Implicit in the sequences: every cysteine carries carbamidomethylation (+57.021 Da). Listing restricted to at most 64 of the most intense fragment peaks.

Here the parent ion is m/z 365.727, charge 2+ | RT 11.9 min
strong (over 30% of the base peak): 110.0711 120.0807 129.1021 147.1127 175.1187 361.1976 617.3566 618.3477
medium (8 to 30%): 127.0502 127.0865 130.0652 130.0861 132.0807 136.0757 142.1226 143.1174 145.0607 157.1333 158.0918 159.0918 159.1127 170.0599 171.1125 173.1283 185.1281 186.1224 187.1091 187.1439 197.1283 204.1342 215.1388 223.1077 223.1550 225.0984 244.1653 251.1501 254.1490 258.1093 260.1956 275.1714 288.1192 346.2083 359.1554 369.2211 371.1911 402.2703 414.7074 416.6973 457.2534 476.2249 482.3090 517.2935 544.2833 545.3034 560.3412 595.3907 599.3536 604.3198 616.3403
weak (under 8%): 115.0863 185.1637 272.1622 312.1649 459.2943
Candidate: LGTLAAGK
Probability: 65%
Could also be: LASLAAGK, probability 30%
The fragments do not clearly separate these candidates.
Explained peaks for the first candidate: 129.1021 [y1-H2O], 130.0861 [y1-NH3], 143.1174 [a2], 147.1127 [y1], 171.1125 [b2], 186.1224 [y2-H2O], 187.1091 [y2-NH3], 204.1342 [y2], 244.1653 [a3], 254.1490 [b3-H2O], 272.1622 [b3], 275.1714 [y3], 346.2083 [y4], 459.2943 [y5], 560.3412 [y6], 599.3536 [y7-H2O], 617.3566 [y7]

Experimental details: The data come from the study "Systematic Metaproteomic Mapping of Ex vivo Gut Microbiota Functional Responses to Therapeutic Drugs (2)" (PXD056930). Proteolysis: trypsin. Run on Orbitrap Exploris 480, fragmented with HCD.